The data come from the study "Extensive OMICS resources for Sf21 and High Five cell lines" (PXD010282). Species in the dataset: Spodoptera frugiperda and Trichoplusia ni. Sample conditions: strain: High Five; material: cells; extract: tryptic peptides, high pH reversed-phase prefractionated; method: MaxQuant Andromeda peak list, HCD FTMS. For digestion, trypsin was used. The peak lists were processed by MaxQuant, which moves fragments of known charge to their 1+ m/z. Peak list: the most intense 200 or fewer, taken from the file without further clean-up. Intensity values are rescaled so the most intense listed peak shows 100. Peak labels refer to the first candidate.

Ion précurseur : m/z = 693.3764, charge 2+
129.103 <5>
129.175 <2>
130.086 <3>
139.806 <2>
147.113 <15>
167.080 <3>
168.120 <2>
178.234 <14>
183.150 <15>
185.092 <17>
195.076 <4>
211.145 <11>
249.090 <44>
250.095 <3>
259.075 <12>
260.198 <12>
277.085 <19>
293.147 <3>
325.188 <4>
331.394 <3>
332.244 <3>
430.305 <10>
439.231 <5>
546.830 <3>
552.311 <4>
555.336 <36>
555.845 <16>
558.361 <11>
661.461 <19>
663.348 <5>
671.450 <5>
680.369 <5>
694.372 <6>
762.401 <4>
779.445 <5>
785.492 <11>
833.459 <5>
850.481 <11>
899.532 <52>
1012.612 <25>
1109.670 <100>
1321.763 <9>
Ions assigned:
  147.11 y1 +K
  260.20 y2 +I
  430.31 y4 +VA
  558.36 y5 +Q
  671.45 y6 +L
  785.49 y7 +N
  899.53 y8 +N
  1012.61 y9 +L
  1109.67 y10 +P
  555.34 y10²⁺
  277.09 b2 +M[Oxidation]E
  129.10 y1-H2O
  130.09 y1-NH3
  546.83 y10-NH3²⁺
  259.08 b2-H2O
  249.09 a2
  183.15 internal PL-CO
  211.15 internal PL
  325.19 internal PLN
  439.23 internal PLNN
  552.31 internal PLNNL
  680.37 internal PLNNLQ
  250.10 a2 iso1
Shortlist:
1) M[Oxidation]EPLNNLQVAIK (very high)
Modified residues: oxidation on M1
Chemical formula: C60H104N16O19S
Precursor mass error: -0.1 ppm
Intensity explained: 76%
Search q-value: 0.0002
Neutral mass: 1384.738 Da